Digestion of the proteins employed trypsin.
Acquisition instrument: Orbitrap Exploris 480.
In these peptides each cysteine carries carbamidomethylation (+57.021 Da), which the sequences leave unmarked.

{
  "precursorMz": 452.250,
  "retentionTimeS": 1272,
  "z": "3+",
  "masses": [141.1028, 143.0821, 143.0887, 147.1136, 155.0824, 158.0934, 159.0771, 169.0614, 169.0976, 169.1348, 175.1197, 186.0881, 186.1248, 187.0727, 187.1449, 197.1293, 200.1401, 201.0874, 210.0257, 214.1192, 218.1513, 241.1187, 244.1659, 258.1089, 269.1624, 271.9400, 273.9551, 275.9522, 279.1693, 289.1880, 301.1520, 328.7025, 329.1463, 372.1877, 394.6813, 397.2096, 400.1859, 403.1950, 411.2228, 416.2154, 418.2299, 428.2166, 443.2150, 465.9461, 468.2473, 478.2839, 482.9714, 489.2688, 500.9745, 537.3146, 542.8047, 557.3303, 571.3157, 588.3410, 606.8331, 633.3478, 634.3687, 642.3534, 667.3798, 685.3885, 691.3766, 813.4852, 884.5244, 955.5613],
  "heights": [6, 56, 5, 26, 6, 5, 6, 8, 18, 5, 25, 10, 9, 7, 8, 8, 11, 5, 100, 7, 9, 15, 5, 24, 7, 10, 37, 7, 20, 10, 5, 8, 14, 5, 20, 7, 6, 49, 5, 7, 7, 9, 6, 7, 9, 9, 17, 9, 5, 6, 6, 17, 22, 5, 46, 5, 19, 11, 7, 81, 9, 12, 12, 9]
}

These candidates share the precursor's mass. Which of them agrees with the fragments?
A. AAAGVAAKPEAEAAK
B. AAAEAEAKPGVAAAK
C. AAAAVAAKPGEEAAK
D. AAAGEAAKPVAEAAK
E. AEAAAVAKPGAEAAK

D = AAAGEAAKPVAEAAK. Matched b and y ions per candidate: 11 for A, 8 for B, 9 for C, 18 for D and 7 for E.

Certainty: near certain, 99%
Matched peaks: {"685.3885": "y7+", "143.0821": "b2+", "606.8331": "y13++", "147.1136": "y1+", "258.1089": "internal AGE", "571.3157": "y12++", "329.1463": "internal AAGE", "884.5244": "y9+", "813.4852": "y8+", "642.3534": "y14++", "200.1401": "y2-H2O+", "289.1880": "y3+", "489.2688": "y5+", "218.1513": "y2+", "955.5613": "y10+", "186.1248": "a3+", "478.2839": "y10++", "468.2473": "internal PVAEA", "214.1192": "b3+", "397.2096": "internal PVAE", "418.2299": "y4+", "667.3798": "y7-H2O+", "400.1859": "b5+", "542.8047": "y11++", "372.1877": "a5+", "633.3478": "y14-H2O++", "588.3410": "y6+"}